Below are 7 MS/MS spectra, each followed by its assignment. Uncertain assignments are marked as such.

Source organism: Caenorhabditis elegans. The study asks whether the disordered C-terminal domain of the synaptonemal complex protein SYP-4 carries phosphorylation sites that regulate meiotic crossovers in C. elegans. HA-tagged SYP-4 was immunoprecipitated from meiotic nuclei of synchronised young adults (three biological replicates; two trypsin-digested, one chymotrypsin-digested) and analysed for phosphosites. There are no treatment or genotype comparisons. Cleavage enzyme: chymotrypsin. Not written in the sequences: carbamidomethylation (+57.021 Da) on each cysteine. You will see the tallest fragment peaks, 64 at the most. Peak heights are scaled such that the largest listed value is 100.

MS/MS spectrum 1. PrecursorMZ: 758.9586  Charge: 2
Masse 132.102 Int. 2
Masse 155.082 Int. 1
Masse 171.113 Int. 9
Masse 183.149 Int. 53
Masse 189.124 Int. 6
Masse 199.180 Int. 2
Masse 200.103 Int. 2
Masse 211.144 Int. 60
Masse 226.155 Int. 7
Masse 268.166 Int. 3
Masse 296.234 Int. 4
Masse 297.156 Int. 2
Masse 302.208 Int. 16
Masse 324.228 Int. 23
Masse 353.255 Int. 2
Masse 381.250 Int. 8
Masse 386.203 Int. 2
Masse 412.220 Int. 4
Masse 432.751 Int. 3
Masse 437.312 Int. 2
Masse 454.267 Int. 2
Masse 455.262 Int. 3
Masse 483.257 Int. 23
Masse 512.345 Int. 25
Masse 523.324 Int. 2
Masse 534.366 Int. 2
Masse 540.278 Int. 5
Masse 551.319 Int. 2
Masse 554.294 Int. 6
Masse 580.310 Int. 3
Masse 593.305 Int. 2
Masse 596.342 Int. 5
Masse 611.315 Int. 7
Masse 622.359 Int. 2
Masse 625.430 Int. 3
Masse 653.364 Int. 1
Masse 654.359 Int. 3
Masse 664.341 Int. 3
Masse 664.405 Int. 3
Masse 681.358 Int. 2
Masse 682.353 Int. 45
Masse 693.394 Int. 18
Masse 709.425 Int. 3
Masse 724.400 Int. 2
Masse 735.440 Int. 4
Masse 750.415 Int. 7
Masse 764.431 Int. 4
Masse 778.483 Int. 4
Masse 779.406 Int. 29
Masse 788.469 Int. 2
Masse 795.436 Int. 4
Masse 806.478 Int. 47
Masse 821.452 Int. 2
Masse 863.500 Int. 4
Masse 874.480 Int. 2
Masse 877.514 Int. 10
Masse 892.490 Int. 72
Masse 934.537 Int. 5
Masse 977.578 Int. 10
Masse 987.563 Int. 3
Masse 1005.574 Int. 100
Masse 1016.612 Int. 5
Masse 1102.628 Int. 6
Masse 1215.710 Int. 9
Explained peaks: 132.10 = y1, 189.12 = y2, 302.21 = y3, 512.35 = y5, 625.43 = y6, 200.10 = b3, 297.16 = b4, 540.28 = b6, 611.32 = b7, 682.35 = b8, 779.41 = b9, 892.49 = b10, 1005.57 = b11, 1102.63 = b12, 1215.71 = b13, 171.11 = y2-H2O, 593.31 = b7-H2O, 664.34 = b8-H2O, 874.48 = b10-H2O, 987.56 = b11-H2O, 654.36 = a8, 977.58 = a11, 183.15 = PI-CO internal, 211.14 = PI internal, 226.16 = PK internal, 324.23 = PIL internal, 381.25 = PIIG internal, 386.20 = KDAA internal, 412.22 = APKD internal, 437.31 = ILPI internal, 483.26 = PKDAA internal, 534.37 = PILPI internal, 580.31 = PKDAAP internal
Best match: GAAPKDAAPILPIIGL
Confidence: secure, 99%

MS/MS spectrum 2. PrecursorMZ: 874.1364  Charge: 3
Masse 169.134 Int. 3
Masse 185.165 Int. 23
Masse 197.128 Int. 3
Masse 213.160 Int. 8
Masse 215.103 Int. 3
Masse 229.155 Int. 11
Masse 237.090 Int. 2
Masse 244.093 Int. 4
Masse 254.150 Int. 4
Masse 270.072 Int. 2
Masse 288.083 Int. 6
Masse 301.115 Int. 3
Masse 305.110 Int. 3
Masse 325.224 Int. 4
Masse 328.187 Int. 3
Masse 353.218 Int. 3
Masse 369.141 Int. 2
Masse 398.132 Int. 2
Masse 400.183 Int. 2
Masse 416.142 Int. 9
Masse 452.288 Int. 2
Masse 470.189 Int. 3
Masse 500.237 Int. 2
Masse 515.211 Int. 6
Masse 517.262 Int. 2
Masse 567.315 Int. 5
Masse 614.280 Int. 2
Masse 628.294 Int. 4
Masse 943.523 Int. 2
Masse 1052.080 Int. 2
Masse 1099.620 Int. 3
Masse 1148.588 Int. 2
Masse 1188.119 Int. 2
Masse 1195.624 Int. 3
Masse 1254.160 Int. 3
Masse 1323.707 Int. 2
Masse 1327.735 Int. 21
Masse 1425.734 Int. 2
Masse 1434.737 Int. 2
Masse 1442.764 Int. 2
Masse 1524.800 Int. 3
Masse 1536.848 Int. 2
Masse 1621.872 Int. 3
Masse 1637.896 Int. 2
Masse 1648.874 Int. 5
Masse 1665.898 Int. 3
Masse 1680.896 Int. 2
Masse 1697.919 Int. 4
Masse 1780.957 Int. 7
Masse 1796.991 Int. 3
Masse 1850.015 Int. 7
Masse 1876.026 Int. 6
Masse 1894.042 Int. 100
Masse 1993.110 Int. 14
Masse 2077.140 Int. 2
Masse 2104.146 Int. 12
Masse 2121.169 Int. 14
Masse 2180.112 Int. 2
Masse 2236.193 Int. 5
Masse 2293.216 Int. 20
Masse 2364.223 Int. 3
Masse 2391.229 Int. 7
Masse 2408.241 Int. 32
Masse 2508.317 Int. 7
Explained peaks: 229.16 = y2, 943.52 = y8, 1099.62 = y9, 1327.74 = y11, 1442.76 = y12, 1697.92 = y15, 1796.99 = y16, 1894.04 = y17, 1993.11 = y18, 2121.17 = y19, 2236.19 = y20, 2293.22 = y21, 2408.24 = y22, 1254.16 = y23^2, 213.16 = b2, 328.19 = b3, 500.24 = b5, 628.29 = b6, 1425.73 = y12-NH3, 1524.80 = y13-NH3, 1680.90 = y15-NH3, 1876.03 = y17-H2O, 2104.15 = y19-NH3, 1052.08 = y19-H2O^2, 2391.23 = y22-NH3, 1195.62 = y22-H2O^2, 1188.12 = b22-NH3^2, 185.17 = a2, 169.13 = VP-CO internal, 197.13 = VP internal, 215.10 = VD internal, 244.09 = DQ internal, 254.15 = PVG internal, 288.08 = DGD internal, 301.12 = GDQ internal, 353.22 = VPVG internal, 400.18 = GDQV internal, 416.14 = DGDQ internal, 452.29 = PVGVV internal, 567.32 = PVGVVD internal
Best match: IVDGDQVPVGVVDVERSREQLTPL
Confidence: secure, 99%

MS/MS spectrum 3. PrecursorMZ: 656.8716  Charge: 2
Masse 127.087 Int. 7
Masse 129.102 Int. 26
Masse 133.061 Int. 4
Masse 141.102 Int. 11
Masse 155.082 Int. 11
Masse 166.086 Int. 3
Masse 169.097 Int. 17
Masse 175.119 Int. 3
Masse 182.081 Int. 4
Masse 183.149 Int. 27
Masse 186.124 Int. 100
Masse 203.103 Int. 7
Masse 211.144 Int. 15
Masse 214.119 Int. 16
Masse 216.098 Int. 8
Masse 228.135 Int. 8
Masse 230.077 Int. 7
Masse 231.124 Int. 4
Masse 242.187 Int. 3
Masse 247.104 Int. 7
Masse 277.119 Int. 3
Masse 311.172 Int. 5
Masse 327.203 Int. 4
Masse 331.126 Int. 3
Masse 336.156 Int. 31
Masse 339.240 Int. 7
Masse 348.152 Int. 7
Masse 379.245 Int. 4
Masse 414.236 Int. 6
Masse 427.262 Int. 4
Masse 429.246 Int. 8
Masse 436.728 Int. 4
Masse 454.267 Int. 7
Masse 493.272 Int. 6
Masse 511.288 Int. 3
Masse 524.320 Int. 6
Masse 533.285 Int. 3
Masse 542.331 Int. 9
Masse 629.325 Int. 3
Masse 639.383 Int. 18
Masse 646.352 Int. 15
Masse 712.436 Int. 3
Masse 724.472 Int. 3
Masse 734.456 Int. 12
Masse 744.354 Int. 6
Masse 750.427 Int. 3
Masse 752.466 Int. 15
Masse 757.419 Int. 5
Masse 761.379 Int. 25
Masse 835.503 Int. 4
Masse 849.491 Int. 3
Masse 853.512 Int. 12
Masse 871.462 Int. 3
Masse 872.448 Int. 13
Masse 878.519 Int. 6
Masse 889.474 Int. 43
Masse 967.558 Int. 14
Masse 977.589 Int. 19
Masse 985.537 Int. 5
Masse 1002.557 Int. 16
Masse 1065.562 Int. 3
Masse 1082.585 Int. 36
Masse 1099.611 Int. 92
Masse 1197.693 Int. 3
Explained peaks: 182.08 = y1, 336.16 = y3, 379.25 = b3, 878.52 = b8, 977.59 = b9
Best match: KHLKSGQVVPGY
Confidence: probable, 90%

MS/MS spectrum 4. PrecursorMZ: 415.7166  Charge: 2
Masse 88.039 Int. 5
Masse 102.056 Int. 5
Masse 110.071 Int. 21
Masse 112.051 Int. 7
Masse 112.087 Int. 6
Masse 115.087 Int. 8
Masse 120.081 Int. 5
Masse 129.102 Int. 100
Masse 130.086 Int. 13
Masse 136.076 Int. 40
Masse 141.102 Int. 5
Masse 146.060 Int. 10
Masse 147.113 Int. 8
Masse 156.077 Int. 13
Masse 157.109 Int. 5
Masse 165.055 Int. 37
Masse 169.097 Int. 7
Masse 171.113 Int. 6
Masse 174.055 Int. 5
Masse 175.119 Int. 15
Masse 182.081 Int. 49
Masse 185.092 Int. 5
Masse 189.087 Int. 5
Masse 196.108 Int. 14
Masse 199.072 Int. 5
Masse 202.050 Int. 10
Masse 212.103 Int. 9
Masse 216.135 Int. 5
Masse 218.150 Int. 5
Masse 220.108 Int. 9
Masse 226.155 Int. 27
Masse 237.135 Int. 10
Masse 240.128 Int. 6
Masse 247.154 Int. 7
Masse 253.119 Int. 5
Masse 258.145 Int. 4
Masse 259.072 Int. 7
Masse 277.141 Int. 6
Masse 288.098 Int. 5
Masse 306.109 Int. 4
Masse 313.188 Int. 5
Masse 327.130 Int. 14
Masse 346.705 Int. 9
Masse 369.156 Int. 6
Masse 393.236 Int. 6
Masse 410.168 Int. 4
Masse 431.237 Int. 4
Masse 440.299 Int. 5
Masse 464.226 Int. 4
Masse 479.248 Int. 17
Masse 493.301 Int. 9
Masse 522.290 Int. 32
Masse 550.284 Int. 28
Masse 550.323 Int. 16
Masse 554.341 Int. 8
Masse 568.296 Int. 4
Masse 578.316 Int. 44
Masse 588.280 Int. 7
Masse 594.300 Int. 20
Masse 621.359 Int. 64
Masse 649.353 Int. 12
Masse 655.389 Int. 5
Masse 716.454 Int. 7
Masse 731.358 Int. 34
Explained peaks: 182.08 = y1, 253.12 = y2, 594.30 = y6, 731.36 = y7, 237.14 = b2, 393.24 = b3, 578.32 = b6, 649.35 = b7, 550.32 = a6, 621.36 = a7, 110.07 = immonium H, 112.09 = immonium R-NH3, 136.08 = immonium Y
Best match: VHRGAGAY
Confidence: secure, 99%

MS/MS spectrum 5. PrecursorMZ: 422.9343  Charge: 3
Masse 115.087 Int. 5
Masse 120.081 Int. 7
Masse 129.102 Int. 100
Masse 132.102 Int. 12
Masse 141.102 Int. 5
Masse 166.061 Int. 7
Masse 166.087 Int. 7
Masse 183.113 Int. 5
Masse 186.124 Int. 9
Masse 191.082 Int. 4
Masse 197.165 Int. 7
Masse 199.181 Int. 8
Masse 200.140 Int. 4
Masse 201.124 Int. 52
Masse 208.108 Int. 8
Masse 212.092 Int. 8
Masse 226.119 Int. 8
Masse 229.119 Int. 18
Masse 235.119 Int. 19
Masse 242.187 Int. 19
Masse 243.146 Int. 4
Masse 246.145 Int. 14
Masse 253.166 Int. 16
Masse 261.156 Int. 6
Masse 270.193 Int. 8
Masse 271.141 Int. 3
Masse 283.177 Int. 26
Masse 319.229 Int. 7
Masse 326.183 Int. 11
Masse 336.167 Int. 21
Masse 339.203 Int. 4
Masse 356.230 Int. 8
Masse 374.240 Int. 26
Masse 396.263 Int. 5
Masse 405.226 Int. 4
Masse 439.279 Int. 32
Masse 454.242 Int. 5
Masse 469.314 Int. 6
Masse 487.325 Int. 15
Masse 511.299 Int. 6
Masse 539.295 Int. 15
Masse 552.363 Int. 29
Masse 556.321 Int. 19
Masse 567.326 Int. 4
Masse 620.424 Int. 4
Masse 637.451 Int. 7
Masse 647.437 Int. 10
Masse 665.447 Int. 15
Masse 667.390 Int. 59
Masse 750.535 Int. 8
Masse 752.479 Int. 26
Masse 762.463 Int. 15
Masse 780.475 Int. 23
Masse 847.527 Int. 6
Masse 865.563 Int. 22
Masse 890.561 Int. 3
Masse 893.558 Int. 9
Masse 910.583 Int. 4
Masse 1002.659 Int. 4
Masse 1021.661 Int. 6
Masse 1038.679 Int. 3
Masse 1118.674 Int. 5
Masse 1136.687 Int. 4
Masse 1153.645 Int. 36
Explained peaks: 132.10 = y1, 246.15 = y2, 374.24 = y3, 487.33 = y4, 1038.68 = y9, 229.12 = b2, 539.30 = b5, 667.39 = b6, 780.48 = b7, 893.56 = b8, 1021.66 = b9, 356.23 = y3-H2O, 469.31 = y4-H2O, 762.46 = b7-H2O, 1118.67 = b10-NH3, 201.12 = a2, 511.30 = a5, 752.48 = a7, 865.56 = a8, 283.18 = PGK internal, 396.26 = PGKI internal, 439.28 = RPGK internal
Best match: DLRPGKIIKNL
Confidence: secure, 99%

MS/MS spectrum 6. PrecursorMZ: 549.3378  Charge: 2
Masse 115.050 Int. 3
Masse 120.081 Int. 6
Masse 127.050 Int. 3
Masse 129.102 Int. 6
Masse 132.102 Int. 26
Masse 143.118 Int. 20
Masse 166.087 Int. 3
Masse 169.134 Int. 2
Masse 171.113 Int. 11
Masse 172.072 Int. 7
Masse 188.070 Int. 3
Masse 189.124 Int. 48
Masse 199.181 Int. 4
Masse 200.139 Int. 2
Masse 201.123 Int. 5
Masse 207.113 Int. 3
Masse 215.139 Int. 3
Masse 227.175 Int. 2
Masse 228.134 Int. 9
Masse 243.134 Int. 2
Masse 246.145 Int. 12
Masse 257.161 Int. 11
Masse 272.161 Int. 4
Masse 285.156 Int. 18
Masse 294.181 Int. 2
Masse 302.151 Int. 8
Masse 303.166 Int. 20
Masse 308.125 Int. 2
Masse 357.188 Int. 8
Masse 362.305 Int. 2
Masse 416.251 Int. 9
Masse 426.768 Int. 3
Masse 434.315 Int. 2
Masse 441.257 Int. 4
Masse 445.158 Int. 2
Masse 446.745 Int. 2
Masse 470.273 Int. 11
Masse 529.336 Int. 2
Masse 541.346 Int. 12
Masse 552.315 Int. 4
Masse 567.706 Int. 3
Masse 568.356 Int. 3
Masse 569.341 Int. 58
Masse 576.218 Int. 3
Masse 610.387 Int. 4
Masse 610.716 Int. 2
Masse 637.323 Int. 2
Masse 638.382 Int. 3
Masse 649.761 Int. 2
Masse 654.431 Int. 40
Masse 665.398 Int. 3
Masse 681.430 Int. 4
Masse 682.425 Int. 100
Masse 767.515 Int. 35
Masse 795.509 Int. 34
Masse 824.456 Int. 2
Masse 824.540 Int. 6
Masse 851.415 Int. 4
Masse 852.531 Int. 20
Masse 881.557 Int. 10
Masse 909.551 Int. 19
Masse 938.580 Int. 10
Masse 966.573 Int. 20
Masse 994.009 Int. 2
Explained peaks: 132.10 = y1, 189.12 = y2, 246.15 = y3, 303.17 = y4, 416.25 = y5, 529.34 = y6, 357.19 = b3, 470.27 = b4, 569.34 = b5, 682.43 = b6, 795.51 = b7, 852.53 = b8, 426.77 = b8^2, 909.55 = b9, 966.57 = b10, 171.11 = y2-H2O, 228.13 = y3-H2O, 285.16 = y4-H2O, 552.32 = b5-NH3, 665.40 = b6-NH3, 541.35 = a5, 654.43 = a6, 767.52 = a7, 824.54 = a8, 881.56 = a9, 938.58 = a10, 115.05 = GG internal, 172.07 = GGG internal, 199.18 = II-CO internal, 215.14 = EI-CO internal, 227.18 = II internal, 243.13 = EI internal
Best match: RAEIVIIGGGL
Confidence: secure, 99%

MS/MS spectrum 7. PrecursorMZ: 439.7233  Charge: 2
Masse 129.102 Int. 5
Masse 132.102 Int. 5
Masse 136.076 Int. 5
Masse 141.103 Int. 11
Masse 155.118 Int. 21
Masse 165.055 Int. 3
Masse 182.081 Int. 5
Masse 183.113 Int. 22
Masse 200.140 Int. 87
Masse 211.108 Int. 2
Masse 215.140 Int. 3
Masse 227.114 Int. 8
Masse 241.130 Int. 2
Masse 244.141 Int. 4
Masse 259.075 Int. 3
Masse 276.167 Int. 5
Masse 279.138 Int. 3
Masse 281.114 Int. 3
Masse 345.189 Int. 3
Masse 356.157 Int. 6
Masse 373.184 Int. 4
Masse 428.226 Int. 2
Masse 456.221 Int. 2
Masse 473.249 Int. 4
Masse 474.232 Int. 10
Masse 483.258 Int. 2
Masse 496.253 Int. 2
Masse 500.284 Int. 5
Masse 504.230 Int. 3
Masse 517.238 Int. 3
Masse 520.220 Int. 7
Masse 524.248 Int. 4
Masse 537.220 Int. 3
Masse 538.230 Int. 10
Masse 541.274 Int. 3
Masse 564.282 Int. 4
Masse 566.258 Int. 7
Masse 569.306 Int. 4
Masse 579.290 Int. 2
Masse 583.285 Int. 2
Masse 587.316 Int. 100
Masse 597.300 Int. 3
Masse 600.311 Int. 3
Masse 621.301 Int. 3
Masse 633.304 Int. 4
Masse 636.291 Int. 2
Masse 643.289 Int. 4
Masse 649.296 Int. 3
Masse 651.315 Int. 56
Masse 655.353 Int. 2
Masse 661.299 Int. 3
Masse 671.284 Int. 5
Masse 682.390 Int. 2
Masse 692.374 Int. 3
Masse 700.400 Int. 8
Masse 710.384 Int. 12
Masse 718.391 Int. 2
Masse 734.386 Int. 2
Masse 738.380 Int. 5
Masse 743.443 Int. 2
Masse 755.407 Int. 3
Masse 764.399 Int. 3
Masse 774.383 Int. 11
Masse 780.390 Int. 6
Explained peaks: 132.10 = y1, 279.14 = y2, 564.28 = y4, 651.32 = y5, 764.40 = y6, 600.31 = b5, 215.14 = y2-CH4SO, 500.28 = y4-CH4SO, 587.32 = y5-CH4SO, 633.30 = y5-H2O, 700.40 = y6-CH4SO, 211.11 = b2-NH3, 583.29 = b5-NH3, 200.14 = a2, 373.18 = SRE internal, 520.22 = SREM[+15.9949] internal
Best match: NISREM[+15.9949]L
Confidence: favoured, 75%
Next best: NLSREM[+15.9949]L (outside chance, 25%)
Mass alone cannot separate the I and L versions.